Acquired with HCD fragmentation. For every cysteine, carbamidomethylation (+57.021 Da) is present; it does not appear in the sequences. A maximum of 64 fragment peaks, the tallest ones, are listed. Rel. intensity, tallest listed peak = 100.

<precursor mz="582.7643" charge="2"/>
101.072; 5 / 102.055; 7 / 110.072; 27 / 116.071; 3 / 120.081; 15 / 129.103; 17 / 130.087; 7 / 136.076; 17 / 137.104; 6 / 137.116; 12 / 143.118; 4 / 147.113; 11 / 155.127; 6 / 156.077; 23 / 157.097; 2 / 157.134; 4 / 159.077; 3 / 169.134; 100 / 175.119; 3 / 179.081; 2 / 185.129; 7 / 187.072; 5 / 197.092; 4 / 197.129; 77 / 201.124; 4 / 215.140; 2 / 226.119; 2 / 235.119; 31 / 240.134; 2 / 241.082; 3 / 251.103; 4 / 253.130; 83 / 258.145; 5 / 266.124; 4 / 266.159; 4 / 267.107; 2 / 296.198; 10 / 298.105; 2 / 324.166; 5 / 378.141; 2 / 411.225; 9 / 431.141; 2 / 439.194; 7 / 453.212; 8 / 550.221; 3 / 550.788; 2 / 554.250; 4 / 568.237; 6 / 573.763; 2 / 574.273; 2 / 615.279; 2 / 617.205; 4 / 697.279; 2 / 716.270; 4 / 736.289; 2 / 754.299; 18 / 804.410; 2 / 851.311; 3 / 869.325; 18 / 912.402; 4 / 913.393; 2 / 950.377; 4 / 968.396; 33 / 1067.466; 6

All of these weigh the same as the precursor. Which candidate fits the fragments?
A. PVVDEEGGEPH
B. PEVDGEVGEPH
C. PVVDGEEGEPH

The answer is PVVDGEEGEPH, option C. b and y ions with a match: 11 for A, 5 for B and 13 for C.

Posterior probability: 0.99
Peak assignments: {"102.055": "immonium E", "110.072": "immonium H", "156.077": "y1", "159.077": "int(GE-CO)", "169.134": "a2", "187.072": "int(GE)", "197.129": "b2", "235.119": "y2-H2O", "253.130": "y2", "296.198": "b3", "411.225": "b4", "431.141": "int(DGEE)", "439.194": "y4", "550.221": "y5-H2O", "568.237": "y5", "573.763": "prec-H2O²⁺", "697.279": "y6", "736.289": "y7-H2O", "754.299": "y7", "851.311": "y8-H2O", "869.325": "y8", "912.402": "b9", "968.396": "y9", "1067.466": "y10"}